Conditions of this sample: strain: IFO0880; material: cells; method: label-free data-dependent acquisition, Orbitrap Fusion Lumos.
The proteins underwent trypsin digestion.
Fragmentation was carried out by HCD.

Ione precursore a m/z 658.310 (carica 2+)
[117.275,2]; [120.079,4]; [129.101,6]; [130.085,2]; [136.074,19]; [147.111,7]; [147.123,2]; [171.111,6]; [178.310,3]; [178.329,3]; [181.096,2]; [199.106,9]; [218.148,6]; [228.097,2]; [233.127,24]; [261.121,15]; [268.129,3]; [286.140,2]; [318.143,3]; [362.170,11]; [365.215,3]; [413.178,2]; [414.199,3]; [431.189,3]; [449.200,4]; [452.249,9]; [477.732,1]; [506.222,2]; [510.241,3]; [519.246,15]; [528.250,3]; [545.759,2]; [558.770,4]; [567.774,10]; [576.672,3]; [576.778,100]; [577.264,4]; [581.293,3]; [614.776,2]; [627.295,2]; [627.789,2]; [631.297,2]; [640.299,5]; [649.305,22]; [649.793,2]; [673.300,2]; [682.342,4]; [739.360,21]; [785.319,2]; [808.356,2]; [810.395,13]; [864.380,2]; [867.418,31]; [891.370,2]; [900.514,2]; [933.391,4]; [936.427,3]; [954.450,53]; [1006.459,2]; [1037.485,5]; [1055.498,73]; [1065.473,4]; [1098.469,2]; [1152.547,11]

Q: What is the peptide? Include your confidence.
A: YPTSGAGTESFAK, 99%

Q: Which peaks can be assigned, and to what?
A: 147.111: y1 +K, 218.148: y2 +A, 365.215: y3 +F, 452.249: y4 +S, 581.293: y5 +E, 682.342: y6 +T, 739.360: y7 +G, 810.395: y8 +A, 867.418: y9 +G, 954.450: y10 +S, 477.732: y10^2, 1055.498: y11 +T, 528.250: y11^2, 1152.547: y12 +P, 576.778: y12^2, 261.121: b2 +YP, 362.170: b3 +T, 449.200: b4 +S, 506.222: b5 +G, 577.264: b6 +A, 864.380: b9 +GTE, 1098.469: b11 +SF, 129.101: y1-18, 130.085: y1-17, 936.427: y10-18, 1037.485: y11-18, 519.246: y11-18^2, 567.774: y12-18^2, 431.189: b4-18, 933.391: b10-18, 233.127: a2, 649.305: precursor-18^2, 649.793: precursor-17^2, 171.111: PT-28 internal, 181.096: PT-18 internal, 199.106: PT internal, 268.129: PTS-18 internal, 286.140: PTS internal, 414.199: PTSGA internal, 120.079: F immonium, 136.074: Y immonium